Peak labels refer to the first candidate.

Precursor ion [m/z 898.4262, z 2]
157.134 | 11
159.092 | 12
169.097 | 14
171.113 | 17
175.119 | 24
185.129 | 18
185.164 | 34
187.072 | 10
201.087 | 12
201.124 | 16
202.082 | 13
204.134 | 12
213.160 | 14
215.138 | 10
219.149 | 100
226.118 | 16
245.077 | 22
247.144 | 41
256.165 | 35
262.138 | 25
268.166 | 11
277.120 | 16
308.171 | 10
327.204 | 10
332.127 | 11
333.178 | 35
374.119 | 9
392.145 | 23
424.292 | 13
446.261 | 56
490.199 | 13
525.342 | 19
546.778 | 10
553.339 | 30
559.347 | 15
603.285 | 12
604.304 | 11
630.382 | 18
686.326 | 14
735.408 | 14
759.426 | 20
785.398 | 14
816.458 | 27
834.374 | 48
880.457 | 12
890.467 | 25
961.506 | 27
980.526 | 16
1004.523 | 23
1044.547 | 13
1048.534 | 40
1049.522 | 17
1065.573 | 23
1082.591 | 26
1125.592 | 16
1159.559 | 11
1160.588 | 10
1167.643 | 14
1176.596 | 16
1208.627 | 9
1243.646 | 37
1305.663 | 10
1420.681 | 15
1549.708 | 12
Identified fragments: 262.138 (y2), 333.178 (y3), 446.261 (y4), 559.347 (y5), 630.382 (y6), 759.426 (y7), 890.467 (y8), 961.506 (y9), 1048.534 (y10), 1176.596 (y11), 1420.681 (y13), 1549.708 (y14), 247.144 (b2), 1159.559 (y11-17), 219.149 (a2), 332.127 (int. AME), 374.119 (int. EDE), 392.145 (int. FED)
Peptide call: VFEDEQSAMEAILADK
Assignment confidence: 99%
PTMs: none
Precursor error: +1.8 ppm
Share of listed intensity explained: 39%
Bonds covered: 12 of 15
From protein: Dihydroxy-acid dehydratase (ilvD, Q1LJJ9)
Location: 410-425
Species: Cupriavidus metallidurans
Precursor neutral mass: 1794.838 Da

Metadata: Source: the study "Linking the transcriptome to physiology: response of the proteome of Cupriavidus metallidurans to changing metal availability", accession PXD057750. Organism(s): Cupriavidus metallidurans CH34. Sample conditions: medium: Tris-buffered mineral salt medium with sodium gluconate. Cleaved with trypsin. Precursors were fragmented using HCD; instrument: Orbitrap Exploris 480.